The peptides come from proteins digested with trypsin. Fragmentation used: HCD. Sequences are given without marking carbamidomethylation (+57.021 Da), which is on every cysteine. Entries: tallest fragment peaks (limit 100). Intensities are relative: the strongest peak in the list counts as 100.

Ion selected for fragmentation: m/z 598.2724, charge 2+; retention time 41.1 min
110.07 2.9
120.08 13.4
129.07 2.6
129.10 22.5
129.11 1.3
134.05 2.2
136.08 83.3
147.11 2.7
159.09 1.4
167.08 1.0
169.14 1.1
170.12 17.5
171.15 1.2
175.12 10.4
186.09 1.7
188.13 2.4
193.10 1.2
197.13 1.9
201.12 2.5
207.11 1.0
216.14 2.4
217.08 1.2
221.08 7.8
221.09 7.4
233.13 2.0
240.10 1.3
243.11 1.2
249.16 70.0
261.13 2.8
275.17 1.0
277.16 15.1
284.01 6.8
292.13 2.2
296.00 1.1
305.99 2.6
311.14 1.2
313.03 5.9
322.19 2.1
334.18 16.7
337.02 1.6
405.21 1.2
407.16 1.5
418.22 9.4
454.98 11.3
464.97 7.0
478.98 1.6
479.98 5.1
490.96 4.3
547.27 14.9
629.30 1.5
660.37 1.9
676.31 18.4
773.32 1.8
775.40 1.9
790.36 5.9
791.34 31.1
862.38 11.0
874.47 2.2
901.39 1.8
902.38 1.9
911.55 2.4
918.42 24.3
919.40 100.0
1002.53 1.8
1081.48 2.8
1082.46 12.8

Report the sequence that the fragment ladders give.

The precursor ion (m/z 598.2724, charge 2+) has a neutral mass of 1194.530 Da.

y series, read from the C-terminus, beginning at water plus a proton (19.018):
y1 175.12: +156.10 = R
y3 418.22: +243.10 = possibly D + Q, or E + N, or G + W
y4 547.27: +129.05 = E
y5 676.31: +129.04 = E
y6 791.34: +115.03 = perhaps D
y7 862.38: +71.04 = A
y8 919.40: +57.02 = G
y9 1082.46: +163.06 = Y
End of the y ladder to MH+: 113.08 = L/I

The b-ion series, read from the N-terminus, with a start of 1.007 (one proton):
b2 277.16: +276.15 = possibly L/I + Y
b3 334.18: +57.02 = G
b4 405.21: +71.03 = A

Combined: LYGA(115.03 Da)EE(243.10 Da)R. These steps give only the mass of each gap. Any L could be I.

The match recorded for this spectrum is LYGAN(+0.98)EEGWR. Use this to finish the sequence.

N(+0.98) accounts for the 115.03 gap (calc. 115.027).
GW accounts for the 243.10 gap (calc. 243.101).
Its calculated mass is 1194.531 Da, and the precursor gives 1194.530.

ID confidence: confident, 99%
Explained peaks:
- 129.07: internal GA
- 136.08: imm(Y)
- 159.09: imm(W)
- 175.12: y1
- 193.10: internal YG-CO
- 221.09: internal YG
- 249.16: a2
- 277.16: b2
- 292.13: internal YGA
- 334.18: b3
- 405.21: b4
- 407.16: internal YGAN(+0.98)
- 418.22: y3
- 547.27: y4
- 676.31: y5
- 773.32: y6-H2O
- 791.34: y6
- 862.38: y7
- 901.39: y8-H2O
- 902.38: y8-NH3
- 919.40: y8
- 1082.46: y9